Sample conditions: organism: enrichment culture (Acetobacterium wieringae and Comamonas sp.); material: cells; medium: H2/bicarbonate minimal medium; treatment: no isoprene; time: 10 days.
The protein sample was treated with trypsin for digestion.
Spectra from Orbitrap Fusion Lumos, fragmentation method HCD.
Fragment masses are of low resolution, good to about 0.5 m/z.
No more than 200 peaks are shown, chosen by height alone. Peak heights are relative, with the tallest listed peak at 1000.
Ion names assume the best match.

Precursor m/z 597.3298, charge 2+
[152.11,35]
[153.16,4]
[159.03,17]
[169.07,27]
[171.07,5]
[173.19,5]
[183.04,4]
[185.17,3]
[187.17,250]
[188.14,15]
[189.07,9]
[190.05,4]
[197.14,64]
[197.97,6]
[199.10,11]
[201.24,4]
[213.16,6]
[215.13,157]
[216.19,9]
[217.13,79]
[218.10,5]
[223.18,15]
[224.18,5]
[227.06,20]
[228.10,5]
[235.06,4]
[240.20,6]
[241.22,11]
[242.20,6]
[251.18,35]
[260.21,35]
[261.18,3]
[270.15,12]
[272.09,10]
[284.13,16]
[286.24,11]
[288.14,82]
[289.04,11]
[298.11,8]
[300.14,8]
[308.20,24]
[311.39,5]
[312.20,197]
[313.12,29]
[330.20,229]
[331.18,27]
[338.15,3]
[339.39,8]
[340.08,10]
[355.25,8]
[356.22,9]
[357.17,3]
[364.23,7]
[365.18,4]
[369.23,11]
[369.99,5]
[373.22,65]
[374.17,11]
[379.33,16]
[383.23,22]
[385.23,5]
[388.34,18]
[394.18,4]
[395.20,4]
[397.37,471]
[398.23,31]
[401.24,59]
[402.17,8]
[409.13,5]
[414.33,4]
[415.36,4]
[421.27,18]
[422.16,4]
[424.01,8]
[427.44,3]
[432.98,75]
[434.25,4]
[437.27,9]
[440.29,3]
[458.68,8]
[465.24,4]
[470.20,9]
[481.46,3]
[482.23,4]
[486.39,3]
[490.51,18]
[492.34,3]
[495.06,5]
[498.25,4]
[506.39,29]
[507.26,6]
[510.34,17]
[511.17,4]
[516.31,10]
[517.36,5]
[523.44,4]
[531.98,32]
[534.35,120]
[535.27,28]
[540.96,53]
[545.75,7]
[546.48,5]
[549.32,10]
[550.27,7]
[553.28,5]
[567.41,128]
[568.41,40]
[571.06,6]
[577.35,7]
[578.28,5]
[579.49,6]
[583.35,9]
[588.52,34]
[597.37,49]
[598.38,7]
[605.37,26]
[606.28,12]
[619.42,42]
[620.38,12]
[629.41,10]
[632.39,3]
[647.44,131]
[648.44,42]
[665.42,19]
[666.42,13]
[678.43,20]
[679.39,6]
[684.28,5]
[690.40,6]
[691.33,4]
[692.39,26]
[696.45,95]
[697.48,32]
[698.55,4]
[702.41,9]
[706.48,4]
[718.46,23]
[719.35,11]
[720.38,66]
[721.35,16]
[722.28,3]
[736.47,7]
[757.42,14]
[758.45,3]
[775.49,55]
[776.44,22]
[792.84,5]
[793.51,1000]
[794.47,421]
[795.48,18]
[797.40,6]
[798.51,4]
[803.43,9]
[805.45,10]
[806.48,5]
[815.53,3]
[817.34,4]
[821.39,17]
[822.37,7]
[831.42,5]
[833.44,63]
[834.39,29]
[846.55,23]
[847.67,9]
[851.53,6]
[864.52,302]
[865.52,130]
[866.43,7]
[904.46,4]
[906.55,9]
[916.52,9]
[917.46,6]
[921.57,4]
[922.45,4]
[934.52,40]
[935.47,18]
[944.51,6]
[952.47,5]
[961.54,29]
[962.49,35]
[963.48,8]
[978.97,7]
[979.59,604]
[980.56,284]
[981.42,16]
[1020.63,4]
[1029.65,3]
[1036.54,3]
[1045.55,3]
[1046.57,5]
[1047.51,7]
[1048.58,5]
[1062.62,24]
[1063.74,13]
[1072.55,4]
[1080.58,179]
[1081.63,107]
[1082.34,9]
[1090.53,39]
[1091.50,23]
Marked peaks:
m/z 260.21: y2
m/z 397.37: y3
m/z 567.41: y5
m/z 696.45: y6
m/z 793.51: y7
m/z 864.52: y8
m/z 432.98: y8++
m/z 979.59: y9
m/z 1080.58: y10
m/z 540.96: y10++
m/z 215.13: b2
m/z 330.20: b3
m/z 401.24: b4
m/z 934.52: b9
m/z 678.43: y6-H2O
m/z 775.49: y7-H2O
m/z 846.55: y8-H2O
m/z 961.54: y9-H2O
m/z 962.49: y9-NH3
m/z 1062.62: y10-H2O
m/z 197.14: b2-H2O
m/z 312.20: b3-H2O
m/z 383.23: b4-H2O
m/z 187.17: a2
m/z 373.22: a4
m/z 588.52: parent-H2O++
m/z 398.23: y3 isotope
m/z 402.17: b4 isotope
m/z 568.41: y5 isotope
m/z 679.39: y6-H2O isotope
m/z 697.48: y6 isotope
m/z 794.47: y7 isotope
m/z 847.67: y8-H2O isotope
m/z 865.52: y8 isotope
m/z 935.47: b9 isotope
m/z 963.48: y9-NH3 isotope
m/z 980.56: y9 isotope
m/z 1063.74: y10-H2O isotope
m/z 1081.63: y10 isotope
Possible sequences:
1. LTDAPEGLHIK | secure
Mods: none; Calculated monoisotopic mass: 1192.6452 Da; Error: -0.1 ppm; Explained intensity: 71%